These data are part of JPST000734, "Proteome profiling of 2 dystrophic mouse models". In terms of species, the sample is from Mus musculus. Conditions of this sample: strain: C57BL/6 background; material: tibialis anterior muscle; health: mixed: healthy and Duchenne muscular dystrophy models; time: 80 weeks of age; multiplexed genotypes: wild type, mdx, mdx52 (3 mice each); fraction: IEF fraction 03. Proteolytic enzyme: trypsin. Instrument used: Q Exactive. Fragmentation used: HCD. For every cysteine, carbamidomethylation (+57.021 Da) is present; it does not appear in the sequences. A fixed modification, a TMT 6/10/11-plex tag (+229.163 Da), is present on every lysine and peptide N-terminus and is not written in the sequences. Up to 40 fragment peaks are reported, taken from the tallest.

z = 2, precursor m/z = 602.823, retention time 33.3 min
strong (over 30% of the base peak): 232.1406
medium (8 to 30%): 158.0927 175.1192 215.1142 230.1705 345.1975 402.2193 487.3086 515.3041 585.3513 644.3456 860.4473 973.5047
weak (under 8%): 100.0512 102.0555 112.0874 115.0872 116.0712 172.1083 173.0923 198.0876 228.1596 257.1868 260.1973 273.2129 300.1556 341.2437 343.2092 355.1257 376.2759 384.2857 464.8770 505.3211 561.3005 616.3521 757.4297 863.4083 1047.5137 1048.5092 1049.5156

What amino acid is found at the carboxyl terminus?
Residue: arginine (R).

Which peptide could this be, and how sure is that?
DGIELTDGR
Chance of being right: 99%

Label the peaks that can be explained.
y(2) 232.1406, b(4) 644.3456, cleaved tag 230.1705, y(1) 175.1192, b(1) 345.1975, a(3) 487.3086, b(3) 515.3041, y(1)-NH3 158.0927, y(8) 860.4473, b(7) 973.5047, y(2)-NH3 215.1142, b(2) 402.2193, b(5) 757.4297, y(5) 561.3005, Imm-R-NH3 112.0874, a(4) 616.3521, int(GIE) 300.1556, Imm-E 102.0555

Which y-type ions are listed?
y1, y2, y5 and y8.

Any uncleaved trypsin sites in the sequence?
No.

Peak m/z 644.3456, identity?
What appears at m/z 644.3456 is b(4), namely the first 4 residues (DGIE), charge 1+.

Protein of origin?
Obscurin (Obscn, A2AAJ9), residues 5883 to 5891.